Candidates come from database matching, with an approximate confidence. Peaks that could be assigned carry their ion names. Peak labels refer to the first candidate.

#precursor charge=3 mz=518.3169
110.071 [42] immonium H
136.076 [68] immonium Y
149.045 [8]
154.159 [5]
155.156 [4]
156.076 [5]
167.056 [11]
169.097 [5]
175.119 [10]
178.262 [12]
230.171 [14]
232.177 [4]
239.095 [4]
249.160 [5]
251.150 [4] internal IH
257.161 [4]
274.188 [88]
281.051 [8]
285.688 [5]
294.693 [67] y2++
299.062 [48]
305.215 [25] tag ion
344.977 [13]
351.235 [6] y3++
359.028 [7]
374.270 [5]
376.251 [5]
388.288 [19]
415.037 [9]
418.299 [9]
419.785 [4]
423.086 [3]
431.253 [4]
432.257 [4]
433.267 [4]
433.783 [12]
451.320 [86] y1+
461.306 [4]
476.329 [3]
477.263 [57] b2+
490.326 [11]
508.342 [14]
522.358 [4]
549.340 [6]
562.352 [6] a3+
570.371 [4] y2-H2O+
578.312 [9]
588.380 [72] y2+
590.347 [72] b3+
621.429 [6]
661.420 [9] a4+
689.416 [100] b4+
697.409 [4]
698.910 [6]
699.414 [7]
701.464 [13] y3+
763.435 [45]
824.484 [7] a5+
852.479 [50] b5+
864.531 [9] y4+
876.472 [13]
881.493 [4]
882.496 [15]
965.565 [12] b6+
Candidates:
- [TMTpro]-GDIVYIHK[TMTpro]	almost certain
Formula: C60[13C]14H119N13[15N]4O18
Monoisotopic mass: 1551.9270 Da
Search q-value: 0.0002
From protein: Vinexin (Sorbs3, Q9R1Z8)
Precursor neutral mass: 1551.929 Da
Order not shown by the fragments: G1-D2

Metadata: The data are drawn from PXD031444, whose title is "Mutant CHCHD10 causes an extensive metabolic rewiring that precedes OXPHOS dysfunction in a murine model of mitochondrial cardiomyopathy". Sample species: Mus musculus. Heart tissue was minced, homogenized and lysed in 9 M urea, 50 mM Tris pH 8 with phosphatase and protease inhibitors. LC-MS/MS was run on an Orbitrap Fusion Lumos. Experimental condition: material: heart. Proteolysis: trypsin. Fragmentation by HCD; spectra measured on Orbitrap Fusion Lumos.